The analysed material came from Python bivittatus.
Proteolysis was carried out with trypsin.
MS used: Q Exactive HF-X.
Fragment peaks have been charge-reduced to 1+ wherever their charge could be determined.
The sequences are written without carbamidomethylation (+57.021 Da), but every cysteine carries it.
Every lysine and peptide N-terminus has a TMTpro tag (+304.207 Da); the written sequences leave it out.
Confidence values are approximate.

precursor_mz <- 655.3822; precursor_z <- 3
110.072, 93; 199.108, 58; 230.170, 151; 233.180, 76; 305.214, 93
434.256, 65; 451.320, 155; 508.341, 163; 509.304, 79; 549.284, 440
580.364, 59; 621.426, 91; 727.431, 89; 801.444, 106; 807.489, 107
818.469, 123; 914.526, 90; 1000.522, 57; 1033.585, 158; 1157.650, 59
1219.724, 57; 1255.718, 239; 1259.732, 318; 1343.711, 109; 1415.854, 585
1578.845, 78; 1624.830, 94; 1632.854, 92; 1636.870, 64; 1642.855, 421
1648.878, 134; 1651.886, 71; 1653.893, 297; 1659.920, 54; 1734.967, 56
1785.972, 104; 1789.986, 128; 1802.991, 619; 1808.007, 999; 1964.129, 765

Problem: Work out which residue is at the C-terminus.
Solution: Lysine (K).

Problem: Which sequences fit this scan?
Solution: EDLRLPEGELGK
Match confidence: 99%

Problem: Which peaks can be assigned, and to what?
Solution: {"451.320": "y1", "508.341": "y2", "621.426": "y3", "807.489": "y5", "1033.585": "y7", "1415.854": "y10", "434.256": "b1", "549.284": "b2", "818.469": "b4", "1157.650": "b7", "1343.711": "b9", "801.444": "b4-NH3", "914.526": "b5-NH3", "1964.129": "parent", "305.214": "intact tag"}

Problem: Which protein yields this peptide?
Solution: Eukaryotic translation initiation factor 5A (EIF5A, A0A9F2WG64), residues 110 to 121.

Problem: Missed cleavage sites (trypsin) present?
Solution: 1, C-terminal to R4.